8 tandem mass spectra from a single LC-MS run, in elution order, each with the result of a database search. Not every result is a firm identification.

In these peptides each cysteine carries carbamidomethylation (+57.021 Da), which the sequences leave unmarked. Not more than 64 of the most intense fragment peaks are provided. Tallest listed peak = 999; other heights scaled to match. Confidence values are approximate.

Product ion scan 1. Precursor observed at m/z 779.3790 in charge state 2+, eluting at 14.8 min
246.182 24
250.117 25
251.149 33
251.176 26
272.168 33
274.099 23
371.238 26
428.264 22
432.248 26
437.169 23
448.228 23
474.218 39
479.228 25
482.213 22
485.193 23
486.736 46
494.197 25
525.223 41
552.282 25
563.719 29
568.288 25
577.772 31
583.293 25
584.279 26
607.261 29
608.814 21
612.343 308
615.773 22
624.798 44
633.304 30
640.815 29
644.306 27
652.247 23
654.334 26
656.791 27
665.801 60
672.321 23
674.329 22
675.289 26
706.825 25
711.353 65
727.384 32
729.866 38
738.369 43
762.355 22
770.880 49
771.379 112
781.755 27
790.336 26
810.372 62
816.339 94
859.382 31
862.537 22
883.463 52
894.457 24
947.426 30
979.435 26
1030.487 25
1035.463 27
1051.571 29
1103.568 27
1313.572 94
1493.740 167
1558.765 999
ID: NYIHM(ox)NIHSADVK 90%
Chemical formula: C67H104N20O21S; Explained intensity: 8%
Peak assignments:
246.182 24 y2
250.117 25 a2
251.149 33 unassigned
251.176 26 unassigned
272.168 33 unassigned
274.099 23 unassigned
371.238 26 unassigned
428.264 22 unassigned
432.248 26 y4
437.169 23 unassigned
448.228 23 unassigned
474.218 39 unassigned
479.228 25 unassigned
482.213 22 unassigned
485.193 23 unassigned
486.736 46 unassigned
494.197 25 unassigned
525.223 41 unassigned
552.282 25 y10-CH4SO²⁺
563.719 29 unassigned
568.288 25 unassigned
577.772 31 unassigned
583.293 25 unassigned
584.279 26 y10²⁺
607.261 29 unassigned
608.814 21 unassigned
612.343 308 unassigned
615.773 22 unassigned
624.798 44 unassigned
633.304 30 unassigned
640.815 29 y11²⁺
644.306 27 unassigned
652.247 23 unassigned
654.334 26 unassigned
656.791 27 b11²⁺
665.801 60 unassigned
672.321 23 unassigned
674.329 22 unassigned
675.289 26 b5
706.825 25 unassigned
711.353 65 unassigned
727.384 32 unassigned
729.866 38 unassigned
738.369 43 unassigned
762.355 22 unassigned
770.880 49 unassigned
771.379 112 unassigned
781.755 27 unassigned
790.336 26 unassigned
810.372 62 unassigned
816.339 94 unassigned
859.382 31 unassigned
862.537 22 unassigned
883.463 52 y8
894.457 24 unassigned
947.426 30 unassigned
979.435 26 unassigned
1030.487 25 y9
1035.463 27 unassigned
1051.571 29 unassigned
1103.568 27 unassigned
1313.572 94 unassigned
1493.740 167 unassigned
1558.765 999 unassigned

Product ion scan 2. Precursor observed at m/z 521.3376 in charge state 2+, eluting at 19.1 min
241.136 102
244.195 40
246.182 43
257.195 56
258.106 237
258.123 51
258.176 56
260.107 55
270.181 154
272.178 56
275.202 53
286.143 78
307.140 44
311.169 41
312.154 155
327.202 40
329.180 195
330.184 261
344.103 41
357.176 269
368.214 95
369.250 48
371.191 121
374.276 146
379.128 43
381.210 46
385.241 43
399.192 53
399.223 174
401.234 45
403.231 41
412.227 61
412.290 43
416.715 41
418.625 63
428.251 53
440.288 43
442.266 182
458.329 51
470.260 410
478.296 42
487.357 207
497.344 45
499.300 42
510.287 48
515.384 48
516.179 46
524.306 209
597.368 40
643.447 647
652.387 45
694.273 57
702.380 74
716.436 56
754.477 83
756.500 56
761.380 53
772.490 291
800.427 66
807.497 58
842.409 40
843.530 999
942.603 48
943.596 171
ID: VVAEGVLVKK 99%
Chemical formula: C48H88N12O13; Explained intensity: 47%
Peak assignments:
241.136 102 unassigned
244.195 40 unassigned
246.182 43 unassigned
257.195 56 y2-H2O
258.106 237 AEG internal
258.123 51 unassigned
258.176 56 unassigned
260.107 55 unassigned
270.181 154 b3
272.178 56 unassigned
275.202 53 y2
286.143 78 unassigned
307.140 44 unassigned
311.169 41 unassigned
312.154 155 unassigned
327.202 40 unassigned
329.180 195 unassigned
330.184 261 unassigned
344.103 41 unassigned
357.176 269 VAEG internal
368.214 95 unassigned
369.250 48 GVLV internal
371.191 121 unassigned
374.276 146 y3
379.128 43 unassigned
381.210 46 b4-H2O
385.241 43 unassigned
399.192 53 unassigned
399.223 174 b4
401.234 45 unassigned
403.231 41 unassigned
412.227 61 unassigned
412.290 43 unassigned
416.715 41 unassigned
418.625 63 unassigned
428.251 53 unassigned
440.288 43 unassigned
442.266 182 unassigned
458.329 51 unassigned
470.260 410 unassigned
478.296 42 unassigned
487.357 207 y4
497.344 45 unassigned
499.300 42 unassigned
510.287 48 unassigned
515.384 48 unassigned
516.179 46 unassigned
524.306 209 unassigned
597.368 40 unassigned
643.447 647 y6
652.387 45 unassigned
694.273 57 unassigned
702.380 74 unassigned
716.436 56 unassigned
754.477 83 y7-H2O
756.500 56 unassigned
761.380 53 unassigned
772.490 291 y7
800.427 66 unassigned
807.497 58 unassigned
842.409 40 unassigned
843.530 999 y8
942.603 48 y9
943.596 171 unassigned

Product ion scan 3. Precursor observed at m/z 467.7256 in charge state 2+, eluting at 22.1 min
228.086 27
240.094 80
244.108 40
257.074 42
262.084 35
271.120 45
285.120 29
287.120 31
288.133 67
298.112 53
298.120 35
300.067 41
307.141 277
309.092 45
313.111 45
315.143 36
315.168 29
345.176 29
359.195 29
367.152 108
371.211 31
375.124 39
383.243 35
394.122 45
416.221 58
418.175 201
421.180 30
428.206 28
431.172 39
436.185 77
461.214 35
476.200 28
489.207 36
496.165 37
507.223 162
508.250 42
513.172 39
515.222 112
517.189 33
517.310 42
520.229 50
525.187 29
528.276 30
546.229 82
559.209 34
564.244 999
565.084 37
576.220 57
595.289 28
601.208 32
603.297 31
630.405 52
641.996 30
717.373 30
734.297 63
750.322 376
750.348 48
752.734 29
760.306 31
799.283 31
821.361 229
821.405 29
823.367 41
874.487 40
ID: IAWGAECK 99%
Chemical formula: C41H63N11O12S; Explained intensity: 56%
Peak assignments:
228.086 27 unassigned
240.094 80 unassigned
244.108 40 WG internal
257.074 42 unassigned
262.084 35 unassigned
271.120 45 unassigned
285.120 29 unassigned
287.120 31 unassigned
288.133 67 unassigned
298.112 53 unassigned
298.120 35 unassigned
300.067 41 unassigned
307.141 277 y2
309.092 45 unassigned
313.111 45 unassigned
315.143 36 AWG internal
315.168 29 unassigned
345.176 29 unassigned
359.195 29 unassigned
367.152 108 y6-NH3²⁺
371.211 31 b3
375.124 39 unassigned
383.243 35 unassigned
394.122 45 unassigned
416.221 58 unassigned
418.175 201 y3-H2O
421.180 30 unassigned
428.206 28 unassigned
431.172 39 unassigned
436.185 77 y3
461.214 35 unassigned
476.200 28 unassigned
489.207 36 y4-H2O
496.165 37 unassigned
507.223 162 y4
508.250 42 unassigned
513.172 39 unassigned
515.222 112 unassigned
517.189 33 unassigned
517.310 42 unassigned
520.229 50 unassigned
525.187 29 unassigned
528.276 30 unassigned
546.229 82 y5-H2O
559.209 34 unassigned
564.244 999 y5
565.084 37 unassigned
576.220 57 unassigned
595.289 28 unassigned
601.208 32 unassigned
603.297 31 unassigned
630.405 52 unassigned
641.996 30 unassigned
717.373 30 unassigned
734.297 63 unassigned
750.322 376 y6
750.348 48 unassigned
752.734 29 unassigned
760.306 31 unassigned
799.283 31 unassigned
821.361 229 y7
821.405 29 unassigned
823.367 41 unassigned
874.487 40 unassigned

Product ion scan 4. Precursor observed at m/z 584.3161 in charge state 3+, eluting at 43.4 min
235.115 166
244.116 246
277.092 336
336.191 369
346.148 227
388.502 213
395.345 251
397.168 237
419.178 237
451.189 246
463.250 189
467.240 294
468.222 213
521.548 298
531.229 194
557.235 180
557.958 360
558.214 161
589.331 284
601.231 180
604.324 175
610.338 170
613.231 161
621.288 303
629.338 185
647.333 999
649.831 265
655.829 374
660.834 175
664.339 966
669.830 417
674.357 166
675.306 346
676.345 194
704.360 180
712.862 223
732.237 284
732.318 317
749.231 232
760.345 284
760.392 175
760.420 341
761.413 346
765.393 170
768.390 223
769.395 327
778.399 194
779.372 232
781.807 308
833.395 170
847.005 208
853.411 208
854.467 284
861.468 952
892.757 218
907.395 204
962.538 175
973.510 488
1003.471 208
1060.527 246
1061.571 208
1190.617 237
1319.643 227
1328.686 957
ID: VVQPHESLTLNGIESK 90%
Chemical formula: C76H127N21O26; Explained intensity: 32%
Peak assignments:
235.115 166 unassigned
244.116 246 unassigned
277.092 336 unassigned
336.191 369 unassigned
346.148 227 unassigned
388.502 213 unassigned
395.345 251 unassigned
397.168 237 unassigned
419.178 237 unassigned
451.189 246 PHES internal
463.250 189 unassigned
467.240 294 unassigned
468.222 213 unassigned
521.548 298 unassigned
531.229 194 unassigned
557.235 180 unassigned
557.958 360 unassigned
558.214 161 unassigned
589.331 284 unassigned
601.231 180 unassigned
604.324 175 unassigned
610.338 170 unassigned
613.231 161 unassigned
621.288 303 unassigned
629.338 185 b12-H2O²⁺
647.333 999 y6
649.831 265 unassigned
655.829 374 y12-NH3²⁺
660.834 175 unassigned
664.339 966 y12²⁺
669.830 417 unassigned
674.357 166 unassigned
675.306 346 unassigned
676.345 194 unassigned
704.360 180 y13-NH3²⁺
712.862 223 y13²⁺
732.237 284 unassigned
732.318 317 unassigned
749.231 232 unassigned
760.345 284 b7-NH3
760.392 175 unassigned
760.420 341 y7
761.413 346 unassigned
765.393 170 unassigned
768.390 223 y14-NH3²⁺
769.395 327 unassigned
778.399 194 unassigned
779.372 232 unassigned
781.807 308 unassigned
833.395 170 unassigned
847.005 208 unassigned
853.411 208 unassigned
854.467 284 unassigned
861.468 952 y8
892.757 218 unassigned
907.395 204 unassigned
962.538 175 unassigned
973.510 488 b9-H2O
1003.471 208 unassigned
1060.527 246 unassigned
1061.571 208 y10
1190.617 237 y11
1319.643 227 unassigned
1328.686 957 unassigned

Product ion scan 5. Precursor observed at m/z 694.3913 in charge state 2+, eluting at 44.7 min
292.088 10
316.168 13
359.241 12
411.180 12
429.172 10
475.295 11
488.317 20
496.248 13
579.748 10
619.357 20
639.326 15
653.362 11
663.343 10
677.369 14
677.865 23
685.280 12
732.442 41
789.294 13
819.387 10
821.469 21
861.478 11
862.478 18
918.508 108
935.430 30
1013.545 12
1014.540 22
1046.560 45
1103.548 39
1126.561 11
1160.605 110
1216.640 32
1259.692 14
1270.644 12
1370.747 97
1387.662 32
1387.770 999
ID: KVNQGELMLSLR 99%
Chemical formula: C59H106N18O18S; Explained intensity: 73%
Peak assignments:
292.088 10 unassigned
316.168 13 unassigned
359.241 12 unassigned
411.180 12 unassigned
429.172 10 NQGE internal
475.295 11 unassigned
488.317 20 y4
496.248 13 unassigned
579.748 10 unassigned
619.357 20 y5
639.326 15 unassigned
653.362 11 unassigned
663.343 10 unassigned
677.369 14 unassigned
677.865 23 unassigned
685.280 12 unassigned
732.442 41 y6
789.294 13 unassigned
819.387 10 unassigned
821.469 21 unassigned
861.478 11 y7
862.478 18 unassigned
918.508 108 y8
935.430 30 unassigned
1013.545 12 b9
1014.540 22 unassigned
1046.560 45 y9
1103.548 39 unassigned
1126.561 11 unassigned
1160.605 110 y10
1216.640 32 unassigned
1259.692 14 y11
1270.644 12 unassigned
1370.747 97 unassigned
1387.662 32 unassigned
1387.770 999 p

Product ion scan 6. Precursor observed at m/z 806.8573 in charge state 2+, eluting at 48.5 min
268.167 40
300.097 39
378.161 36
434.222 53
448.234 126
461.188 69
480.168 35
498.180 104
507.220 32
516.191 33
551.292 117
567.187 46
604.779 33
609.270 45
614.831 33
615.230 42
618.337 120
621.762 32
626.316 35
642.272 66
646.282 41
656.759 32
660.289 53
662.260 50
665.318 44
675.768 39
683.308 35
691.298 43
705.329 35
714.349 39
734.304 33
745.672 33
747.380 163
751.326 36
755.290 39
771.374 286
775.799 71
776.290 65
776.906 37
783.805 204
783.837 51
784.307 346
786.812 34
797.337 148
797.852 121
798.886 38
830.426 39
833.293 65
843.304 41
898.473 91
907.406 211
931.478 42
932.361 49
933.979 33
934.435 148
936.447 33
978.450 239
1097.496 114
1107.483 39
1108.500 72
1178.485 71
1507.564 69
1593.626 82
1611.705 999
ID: FETQEACEGLCLR 99%
Chemical formula: C66H105N19O24S2; Explained intensity: 20%
Peak assignments:
268.167 40 unassigned
300.097 39 unassigned
378.161 36 b3
434.222 53 unassigned
448.234 126 y3
461.188 69 unassigned
480.168 35 unassigned
498.180 104 unassigned
507.220 32 unassigned
516.191 33 unassigned
551.292 117 unassigned
567.187 46 unassigned
604.779 33 unassigned
609.270 45 y10-H2O²⁺
614.831 33 unassigned
615.230 42 unassigned
618.337 120 y5
621.762 32 unassigned
626.316 35 unassigned
642.272 66 unassigned
646.282 41 unassigned
656.759 32 unassigned
660.289 53 y11-NH3²⁺
662.260 50 unassigned
665.318 44 unassigned
675.768 39 unassigned
683.308 35 unassigned
691.298 43 unassigned
705.329 35 unassigned
714.349 39 unassigned
734.304 33 unassigned
745.672 33 unassigned
747.380 163 y6
751.326 36 unassigned
755.290 39 unassigned
771.374 286 unassigned
775.799 71 unassigned
776.290 65 unassigned
776.906 37 unassigned
783.805 204 unassigned
783.837 51 unassigned
784.307 346 unassigned
786.812 34 unassigned
797.337 148 unassigned
797.852 121 p-H2O²⁺
798.886 38 unassigned
830.426 39 unassigned
833.293 65 unassigned
843.304 41 unassigned
898.473 91 unassigned
907.406 211 y7
931.478 42 unassigned
932.361 49 unassigned
933.979 33 unassigned
934.435 148 unassigned
936.447 33 unassigned
978.450 239 y8
1097.496 114 unassigned
1107.483 39 y9
1108.500 72 unassigned
1178.485 71 unassigned
1507.564 69 unassigned
1593.626 82 unassigned
1611.705 999 unassigned

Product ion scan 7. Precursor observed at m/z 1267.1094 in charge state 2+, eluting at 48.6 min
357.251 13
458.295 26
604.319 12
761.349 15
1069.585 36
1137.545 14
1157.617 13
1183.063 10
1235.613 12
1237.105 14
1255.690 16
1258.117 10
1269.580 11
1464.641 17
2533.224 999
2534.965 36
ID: AVSQM(ox)VEQM(ox)NQVSPQGTEVTLPK 60%
Peak assignments:
357.251 13 y3
458.295 26 y4
604.319 12 unassigned
761.349 15 b7
1069.585 36 y10
1137.545 14 unassigned
1157.617 13 unassigned
1183.063 10 unassigned
1235.613 12 unassigned
1237.105 14 unassigned
1255.690 16 y12
1258.117 10 p-H2O²⁺
1269.580 11 unassigned
1464.641 17 b13
2533.224 999 p
2534.965 36 unassigned

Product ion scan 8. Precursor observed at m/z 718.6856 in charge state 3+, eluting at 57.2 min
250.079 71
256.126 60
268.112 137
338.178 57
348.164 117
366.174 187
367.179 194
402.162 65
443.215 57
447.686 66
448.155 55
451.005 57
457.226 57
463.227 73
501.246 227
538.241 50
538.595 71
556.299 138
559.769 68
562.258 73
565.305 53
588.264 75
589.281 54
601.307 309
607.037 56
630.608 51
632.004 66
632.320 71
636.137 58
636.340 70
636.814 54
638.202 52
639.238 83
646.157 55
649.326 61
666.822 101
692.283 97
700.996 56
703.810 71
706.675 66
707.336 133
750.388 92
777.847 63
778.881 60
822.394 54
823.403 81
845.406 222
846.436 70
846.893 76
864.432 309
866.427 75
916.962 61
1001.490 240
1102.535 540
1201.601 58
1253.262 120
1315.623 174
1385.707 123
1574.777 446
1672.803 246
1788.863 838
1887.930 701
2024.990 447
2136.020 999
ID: EHVVDLEMVTHNNALNYR 99%
Chemical formula: C92H144N28O30S; Explained intensity: 59%
Peak assignments:
250.079 71 unassigned
256.126 60 unassigned
268.112 137 unassigned
338.178 57 y2
348.164 117 b3-H2O
366.174 187 b3
367.179 194 y6-NH3²⁺
402.162 65 unassigned
443.215 57 unassigned
447.686 66 unassigned
448.155 55 unassigned
451.005 57 unassigned
457.226 57 VDLE internal
463.227 73 unassigned
501.246 227 y8²⁺
538.241 50 unassigned
538.595 71 unassigned
556.299 138 unassigned
559.769 68 unassigned
562.258 73 b5-H2O
565.305 53 y4
588.264 75 unassigned
589.281 54 unassigned
601.307 309 y10²⁺
607.037 56 unassigned
630.608 51 unassigned
632.004 66 unassigned
632.320 71 unassigned
636.137 58 unassigned
636.340 70 y5
636.814 54 b11-H2O²⁺
638.202 52 unassigned
639.238 83 unassigned
646.157 55 unassigned
649.326 61 unassigned
666.822 101 y11²⁺
692.283 97 unassigned
700.996 56 unassigned
703.810 71 unassigned
706.675 66 unassigned
707.336 133 unassigned
750.388 92 y6
777.847 63 unassigned
778.881 60 y13-H2O²⁺
822.394 54 b7
823.403 81 unassigned
845.406 222 y14²⁺
846.436 70 unassigned
846.893 76 unassigned
864.432 309 y7
866.427 75 unassigned
916.962 61 unassigned
1001.490 240 y8
1102.535 540 y9
1201.601 58 y10
1253.262 120 unassigned
1315.623 174 y11-NH3
1385.707 123 unassigned
1574.777 446 y13
1672.803 246 unassigned
1788.863 838 y15
1887.930 701 y16
2024.990 447 y17
2136.020 999 unassigned

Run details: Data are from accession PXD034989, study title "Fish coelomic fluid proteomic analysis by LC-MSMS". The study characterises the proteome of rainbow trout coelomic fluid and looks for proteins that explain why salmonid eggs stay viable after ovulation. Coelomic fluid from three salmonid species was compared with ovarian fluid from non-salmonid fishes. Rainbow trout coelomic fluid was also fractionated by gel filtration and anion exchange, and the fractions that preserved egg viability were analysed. The enzyme used for digestion was trypsin. Instrument: timsTOF Pro.